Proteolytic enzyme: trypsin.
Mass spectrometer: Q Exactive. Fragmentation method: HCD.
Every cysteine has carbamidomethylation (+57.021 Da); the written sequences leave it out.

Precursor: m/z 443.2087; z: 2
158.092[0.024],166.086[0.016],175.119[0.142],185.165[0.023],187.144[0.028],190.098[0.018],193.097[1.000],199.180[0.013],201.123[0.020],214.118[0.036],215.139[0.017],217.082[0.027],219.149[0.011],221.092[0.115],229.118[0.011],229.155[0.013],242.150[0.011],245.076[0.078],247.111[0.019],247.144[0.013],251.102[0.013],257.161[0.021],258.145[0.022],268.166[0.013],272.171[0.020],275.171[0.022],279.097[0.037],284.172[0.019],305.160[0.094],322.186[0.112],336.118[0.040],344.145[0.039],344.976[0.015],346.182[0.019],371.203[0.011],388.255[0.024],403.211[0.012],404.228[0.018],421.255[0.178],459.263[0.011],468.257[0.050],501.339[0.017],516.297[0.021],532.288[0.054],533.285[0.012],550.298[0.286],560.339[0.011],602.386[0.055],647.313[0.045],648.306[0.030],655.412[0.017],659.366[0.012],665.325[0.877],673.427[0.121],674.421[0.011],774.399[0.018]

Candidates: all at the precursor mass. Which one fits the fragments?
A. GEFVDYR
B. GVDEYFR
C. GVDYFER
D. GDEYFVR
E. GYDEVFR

Answer: E (GYDEVFR).

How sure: near certain, 99%
Peak assignments:
y1-NH3	158.092
y1	175.119
a2	193.097
int EV-CO	201.123
int DE-CO	217.082
int VF-CO	219.149
b2	221.092
int EV	229.118
int DE	245.076
int VF	247.144
int YD-CO	251.102
int YD	279.097
y2-NH3	305.160
y2	322.186
b3	336.118
int DEV	344.145
y3-NH3	404.228
y3	421.255
y4-H2O	532.288
y4	550.298
y5-H2O	647.313
y5	665.325